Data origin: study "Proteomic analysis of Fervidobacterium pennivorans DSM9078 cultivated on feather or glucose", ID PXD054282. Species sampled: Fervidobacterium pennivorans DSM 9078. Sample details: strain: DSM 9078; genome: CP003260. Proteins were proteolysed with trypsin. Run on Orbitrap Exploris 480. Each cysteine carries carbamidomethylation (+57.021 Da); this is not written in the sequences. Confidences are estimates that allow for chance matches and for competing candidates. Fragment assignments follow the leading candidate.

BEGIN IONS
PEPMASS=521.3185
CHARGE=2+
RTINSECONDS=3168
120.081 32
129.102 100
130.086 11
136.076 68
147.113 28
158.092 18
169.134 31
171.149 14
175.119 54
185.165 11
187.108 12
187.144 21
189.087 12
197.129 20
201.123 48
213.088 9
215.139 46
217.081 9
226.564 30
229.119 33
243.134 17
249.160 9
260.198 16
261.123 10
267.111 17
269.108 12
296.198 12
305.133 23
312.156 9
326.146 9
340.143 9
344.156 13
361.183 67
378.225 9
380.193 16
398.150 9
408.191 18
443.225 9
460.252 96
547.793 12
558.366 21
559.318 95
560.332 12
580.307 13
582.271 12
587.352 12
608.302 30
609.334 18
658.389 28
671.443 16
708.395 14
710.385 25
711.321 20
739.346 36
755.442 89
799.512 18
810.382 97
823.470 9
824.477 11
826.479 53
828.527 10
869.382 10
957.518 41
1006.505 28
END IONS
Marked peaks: y1-H2O at 129.102; y1-NH3 at 130.086; y1 at 147.113; a2 at 215.139; b2 at 243.134; y2 at 260.198; y5 at 558.366; y6 at 671.443; y7 at 799.512
Matches:
- LEQLAQVIK (highly likely, 90%)
PTMs: none
Formula: C47H84N12O14
Calculated monoisotopic mass: 1040.6230 Da
Mass error: -0.5 ppm
Bond coverage: 5 of 8
Precursor neutral mass: 1040.622 Da
Another precursor seems to contribute: VEIEHMAPVVVGER (3+), giving y1 at 175.119; b2 at 229.119; y3 at 361.183; y4 at 460.252; y5 at 559.318; b5 at 608.302; y6 at 658.389; b6 at 739.346; y7 at 755.442; b7 at 810.382; y8 at 826.479; y9 at 957.518; b9 at 1006.505